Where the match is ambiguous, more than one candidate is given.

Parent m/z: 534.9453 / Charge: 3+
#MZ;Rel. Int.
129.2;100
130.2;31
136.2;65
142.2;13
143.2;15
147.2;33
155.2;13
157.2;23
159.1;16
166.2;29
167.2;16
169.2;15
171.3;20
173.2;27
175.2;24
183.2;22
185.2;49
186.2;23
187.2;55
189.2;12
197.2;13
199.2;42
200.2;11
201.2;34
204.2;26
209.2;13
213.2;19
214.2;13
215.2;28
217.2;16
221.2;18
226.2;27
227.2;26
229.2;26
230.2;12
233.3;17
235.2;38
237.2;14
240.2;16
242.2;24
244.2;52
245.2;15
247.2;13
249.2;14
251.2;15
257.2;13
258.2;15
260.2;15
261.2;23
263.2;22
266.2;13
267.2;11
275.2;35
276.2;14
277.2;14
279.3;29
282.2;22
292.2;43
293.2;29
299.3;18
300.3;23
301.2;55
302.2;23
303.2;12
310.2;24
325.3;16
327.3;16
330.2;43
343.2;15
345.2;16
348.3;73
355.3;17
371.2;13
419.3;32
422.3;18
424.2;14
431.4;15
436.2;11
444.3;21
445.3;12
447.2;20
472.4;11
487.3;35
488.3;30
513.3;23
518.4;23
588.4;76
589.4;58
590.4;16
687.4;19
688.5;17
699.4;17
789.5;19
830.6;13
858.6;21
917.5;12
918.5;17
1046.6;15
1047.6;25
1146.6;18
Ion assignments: y1-H2O = 129.2 | y6 = 588.4 | a2 = 187.2 | y3 = 301.2 | y2 = 244.2 | b3 = 330.2 | y5 = 487.3 | y1 = 147.2 | b5++ = 279.3 | b2 = 215.2 | y2-H2O = 226.2 | y7 = 687.4 | y10 = 1046.6 | b2-H2O = 197.2 | y9 = 917.5
Sequence: ITDKVEETVTGEGPK
How sure: high, 99%
Could also be: none
Modified residues: none
Calculated monoisotopic mass: 1601.8148 Da
Error: -0.5 ppm
Matched intensity: 24%
Cleavages seen: 10 of 14
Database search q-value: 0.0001
From protein: FUN14 domain-containing protein 1 isoform X1 (412864, A0A7M7GAA5)
Species: Apis mellifera
Measured neutral mass: 1601.814 Da
Order taken from the database: I1-T2, K4-V5, E7-T8, G11-E12

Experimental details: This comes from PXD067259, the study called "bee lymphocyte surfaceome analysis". Sample from Apis mellifera. The sample: material: hemocytes; extract: cell-surface tryptic shaving peptides. The digestion used trypsin. These are HCD spectra acquired on Orbitrap Exploris 240. Fragment masses are of low resolution, good to about 0.5 m/z.